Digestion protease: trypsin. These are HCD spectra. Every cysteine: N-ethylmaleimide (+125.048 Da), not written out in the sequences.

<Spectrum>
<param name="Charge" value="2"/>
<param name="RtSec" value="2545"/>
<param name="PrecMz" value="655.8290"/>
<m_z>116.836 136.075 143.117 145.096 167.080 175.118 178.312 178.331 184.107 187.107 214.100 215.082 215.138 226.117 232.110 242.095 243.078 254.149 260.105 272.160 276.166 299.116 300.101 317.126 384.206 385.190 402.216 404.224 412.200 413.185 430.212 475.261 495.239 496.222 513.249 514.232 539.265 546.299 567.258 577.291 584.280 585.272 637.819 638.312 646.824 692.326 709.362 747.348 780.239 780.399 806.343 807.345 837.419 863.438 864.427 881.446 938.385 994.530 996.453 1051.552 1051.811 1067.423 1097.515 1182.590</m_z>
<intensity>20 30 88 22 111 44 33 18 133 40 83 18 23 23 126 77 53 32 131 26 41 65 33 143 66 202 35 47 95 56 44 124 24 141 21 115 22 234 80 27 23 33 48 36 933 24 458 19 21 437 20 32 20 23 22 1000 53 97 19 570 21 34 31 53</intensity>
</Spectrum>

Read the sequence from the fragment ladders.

A neutral mass of 1309.643 Da follows from the precursor at m/z 655.8290 with charge 2+.

Stepping through the y ions from the C-terminus, beginning from water plus a proton (19.018):
y1 175.118: +156.100 = R
y2 276.166: +101.048 = T
y3 404.224: +128.058 = Q
y4 475.261: +71.037 = A
y5 546.299: +71.038 = A
y6 709.362: +163.063 = Y
y7 780.399: +71.037 = A
y8 881.446: +101.047 = T
y9 994.530: +113.084 = L/I
y10 1051.552: +57.022 = G
y11 1182.590: +131.038 = M
Step from the final y ion to the whole peptide (MH+): 128.06 = Q

Reading the b ions from the N-terminus, with a proton (1.007) as the start:
b2 260.105: +259.098 = perhaps M + Q (order unknown)
b3 317.126: +57.021 = G
b4 430.212: +113.086 = L/I

For the matched peptide, QMGITAYAAQTR, the calculated mass is 1309.645 Da. Note that the steps do not separate L from I.

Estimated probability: 0.99
Peak identities:
881.446 y8
646.824 precursor-H2O^2
1051.552 y10
709.362 y6
780.399 y7
546.299 y5
317.126 b3
260.105 b2
232.110 a2
475.261 y4
514.232 b5-NH3
994.530 y9
412.200 b4-H2O
242.095 b2-H2O
299.116 b3-H2O
413.185 b4-NH3
243.078 b2-NH3
1182.590 y11
404.224 y3
175.118 y1
430.212 b4
276.166 y2
402.216 a4
585.272 b6-NH3
300.101 b3-NH3
254.149 internal GIT-H2O
136.075 Y immonium
272.160 internal GIT
215.138 internal IT
584.280 b6-H2O
863.438 y8-H2O
864.427 y8-NH3
513.249 b5-H2O
747.348 b7-H2O